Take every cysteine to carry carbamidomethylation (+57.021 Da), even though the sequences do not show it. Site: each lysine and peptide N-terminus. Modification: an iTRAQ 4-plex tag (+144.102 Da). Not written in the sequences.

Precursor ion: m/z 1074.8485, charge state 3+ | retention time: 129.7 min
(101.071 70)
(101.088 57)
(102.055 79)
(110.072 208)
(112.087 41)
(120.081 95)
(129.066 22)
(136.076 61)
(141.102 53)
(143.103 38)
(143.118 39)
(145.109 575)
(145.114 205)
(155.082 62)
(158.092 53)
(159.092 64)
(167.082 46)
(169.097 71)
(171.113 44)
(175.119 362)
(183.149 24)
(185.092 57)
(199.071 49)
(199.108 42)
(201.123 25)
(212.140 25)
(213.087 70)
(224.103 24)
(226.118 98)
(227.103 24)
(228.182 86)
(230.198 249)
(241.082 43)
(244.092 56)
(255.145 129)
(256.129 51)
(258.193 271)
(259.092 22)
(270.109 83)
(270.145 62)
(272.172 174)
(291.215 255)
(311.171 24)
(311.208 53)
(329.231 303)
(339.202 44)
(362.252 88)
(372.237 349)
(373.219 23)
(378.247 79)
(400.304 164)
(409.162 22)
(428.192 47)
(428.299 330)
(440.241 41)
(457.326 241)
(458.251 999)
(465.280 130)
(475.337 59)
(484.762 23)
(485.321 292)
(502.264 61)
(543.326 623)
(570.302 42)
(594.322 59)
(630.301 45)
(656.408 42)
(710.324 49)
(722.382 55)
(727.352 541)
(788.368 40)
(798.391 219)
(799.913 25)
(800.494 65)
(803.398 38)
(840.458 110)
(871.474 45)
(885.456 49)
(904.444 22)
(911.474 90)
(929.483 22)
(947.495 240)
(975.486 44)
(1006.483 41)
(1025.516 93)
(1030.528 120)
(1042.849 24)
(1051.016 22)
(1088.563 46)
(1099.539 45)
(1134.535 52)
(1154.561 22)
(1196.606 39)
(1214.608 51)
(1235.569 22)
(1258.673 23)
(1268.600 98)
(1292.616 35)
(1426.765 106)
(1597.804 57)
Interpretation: IAVDLS(ph)DQEEETAGKNENLAPGDWPR
ID confidence: 99%
Modified residues: phosphorylation on S6
Chemical formula: C129[13C]6H213N36[15N]2O51P
Precursor error: +3.6 ppm
Share of listed intensity explained: 60%
Backbone bonds with an ion: 16 of 25
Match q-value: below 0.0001
From protein: tRNA (guanine(26)-N(2))-dimethyltransferase (Trmt1, Q3TX08)
Species: Mus musculus
Identified fragments:
- y1, 175.119
- y2, 272.172
- y3, 458.251
- y5, 630.301
- y6, 727.352
- y7, 798.391
- y8, 911.474
- y9, 1025.516
- y10, 1154.561
- y11, 1268.600
- y15^2+, 885.456
- b1, 258.193
- b2, 329.231
- b3, 428.299
- b4, 543.326
- b5, 656.408
- y1-17, 158.092
- y2-17, 255.145
- y3-18, 440.241
- y6-17, 710.324
- y19-17^2+, 1134.535
- b7-98, 840.458
- a1, 230.198
- a3, 400.304
- internal AG, 129.066
- internal AP-28, 141.102
- internal AV-28, 143.118
- internal PG, 155.082
- internal AP, 169.097
- internal AV, 171.113
- internal APG, 226.118
- internal EE-18, 241.082
- internal DQ, 244.092
- internal EE, 259.092
- internal PGD, 270.109
- internal LAPG, 339.202
- Q immonium, 101.071
- E immonium, 102.055
- R-17 immonium, 112.087
- W immonium, 159.092
- cleaved tag, 145.109

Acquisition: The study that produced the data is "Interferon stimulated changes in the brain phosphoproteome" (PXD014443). Species sampled: Mus musculus. Conditions of this sample: material: primary astrocytes; extract: singly phosphorylated peptides; fraction: 2. Proteins were subjected to digestion with trypsin. Note that the instrument was Q Exactive.